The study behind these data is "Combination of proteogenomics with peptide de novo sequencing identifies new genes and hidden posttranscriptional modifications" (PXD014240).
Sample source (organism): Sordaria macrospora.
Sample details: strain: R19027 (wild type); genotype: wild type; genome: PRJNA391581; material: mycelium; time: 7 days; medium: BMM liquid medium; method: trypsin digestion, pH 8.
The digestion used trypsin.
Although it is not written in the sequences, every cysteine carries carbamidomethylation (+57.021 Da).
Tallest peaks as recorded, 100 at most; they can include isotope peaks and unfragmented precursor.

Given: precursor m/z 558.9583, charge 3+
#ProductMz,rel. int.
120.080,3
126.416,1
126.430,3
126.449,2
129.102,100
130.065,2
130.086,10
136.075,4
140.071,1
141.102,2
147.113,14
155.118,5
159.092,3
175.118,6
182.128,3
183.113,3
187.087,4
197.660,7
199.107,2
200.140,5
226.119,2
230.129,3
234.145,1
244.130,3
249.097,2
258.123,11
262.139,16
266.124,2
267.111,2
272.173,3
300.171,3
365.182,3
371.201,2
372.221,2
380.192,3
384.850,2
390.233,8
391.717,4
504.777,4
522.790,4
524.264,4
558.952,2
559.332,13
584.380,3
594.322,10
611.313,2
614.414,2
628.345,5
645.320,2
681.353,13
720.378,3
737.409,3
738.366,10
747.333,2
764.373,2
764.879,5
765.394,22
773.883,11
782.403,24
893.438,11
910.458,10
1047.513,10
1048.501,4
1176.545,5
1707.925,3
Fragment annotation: 120.080 immonium F, 129.102 y1-H2O, 130.086 y1-NH3, 147.113 y1, 159.092 immonium W, 182.128 b2-H2O, 183.113 b2-NH3, 200.140 b2, 230.129 internal AW-CO, 244.130 y2-H2O, 258.123 internal AW, 262.139 y2, 266.124 internal HQ, 272.173 internal WL-CO, 300.171 internal WL, 372.221 y3-H2O, 380.192 internal LEH, 390.233 y3, 524.264 y9²⁺, 594.322 y5, 611.313 b5-NH3, 628.345 b5, 645.320 y11²⁺, 681.353 y6, 737.409 a6, 738.366 y12²⁺, 764.879 b13²⁺, 765.394 b6, 773.883 y13²⁺, 782.403 y7, 893.438 y8-NH3, 910.458 y8, 1047.513 y9, 1176.545 y10
Assignment: KAWLEHQTSGFKDK
Chance of being right: 0.99
Other possibilities: none close
Modifications: none | Elemental formula: C76H115N21O22 | Calculated mass: 1673.8526 Da | Precursor error: +0.3 ppm | Explained intensity: 77% | Bonds covered: 12 of 13 | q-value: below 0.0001 | From protein: Alpha-1,4 glucan phosphorylase (SMACR_09126, A0A8S8ZGG3) | Protein positions: 64-77 | Precursor neutral mass: 1673.853 Da | Residues the ladder does not order: G10-F11